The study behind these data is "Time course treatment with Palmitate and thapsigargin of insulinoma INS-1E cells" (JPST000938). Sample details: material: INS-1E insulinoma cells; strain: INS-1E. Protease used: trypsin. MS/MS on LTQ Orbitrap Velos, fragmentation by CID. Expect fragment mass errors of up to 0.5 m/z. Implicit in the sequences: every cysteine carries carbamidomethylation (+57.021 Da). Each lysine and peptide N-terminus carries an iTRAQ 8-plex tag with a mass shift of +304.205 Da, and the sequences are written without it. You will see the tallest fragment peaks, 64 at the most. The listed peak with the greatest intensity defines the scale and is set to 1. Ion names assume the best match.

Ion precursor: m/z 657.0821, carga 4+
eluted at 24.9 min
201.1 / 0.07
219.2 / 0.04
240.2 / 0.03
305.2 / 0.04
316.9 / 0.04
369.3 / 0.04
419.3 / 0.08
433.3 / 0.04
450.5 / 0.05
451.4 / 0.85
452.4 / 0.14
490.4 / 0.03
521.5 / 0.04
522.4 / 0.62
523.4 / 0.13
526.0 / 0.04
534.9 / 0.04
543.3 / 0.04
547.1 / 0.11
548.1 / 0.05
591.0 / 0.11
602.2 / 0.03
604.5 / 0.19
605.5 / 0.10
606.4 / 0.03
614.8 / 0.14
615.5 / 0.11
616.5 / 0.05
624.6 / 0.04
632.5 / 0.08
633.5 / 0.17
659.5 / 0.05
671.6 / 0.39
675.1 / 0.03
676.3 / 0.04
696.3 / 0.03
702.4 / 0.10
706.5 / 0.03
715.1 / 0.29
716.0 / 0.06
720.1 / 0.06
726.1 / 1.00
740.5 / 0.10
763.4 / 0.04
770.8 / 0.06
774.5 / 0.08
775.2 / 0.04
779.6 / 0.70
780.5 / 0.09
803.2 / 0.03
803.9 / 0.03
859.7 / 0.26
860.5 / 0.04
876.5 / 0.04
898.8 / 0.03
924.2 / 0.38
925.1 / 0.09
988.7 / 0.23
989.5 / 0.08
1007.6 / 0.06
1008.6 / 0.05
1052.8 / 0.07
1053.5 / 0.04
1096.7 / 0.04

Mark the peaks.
{"y1": 451.4, "y1 iso1": 452.4, "b2": 490.4, "y2": 522.4, "y2 iso1": 523.4, "b3": 604.5, "b3 iso1": 605.5, "b8^2": 614.8, "y3-18": 632.5, "y3-17": 633.5, "b9^2": 671.6, "b10^2": 715.1, "y4 or b11^2": 779.6, "b12^2": 859.7, "b13^2": 924.2, "b14^2": 988.7, "b15^2": 1052.8}

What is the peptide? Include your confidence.
ANNPEQNRLSECEEQAK
Estimated confidence: 0.99

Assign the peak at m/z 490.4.
The m/z 490.4 peak is b2, meaning the first 2 residues (AN), charge 1+.

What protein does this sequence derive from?
Staphylococcal nuclease domain-containing protein 1 (Snd1, Q66X93, Rattus norvegicus), residues 140 to 156.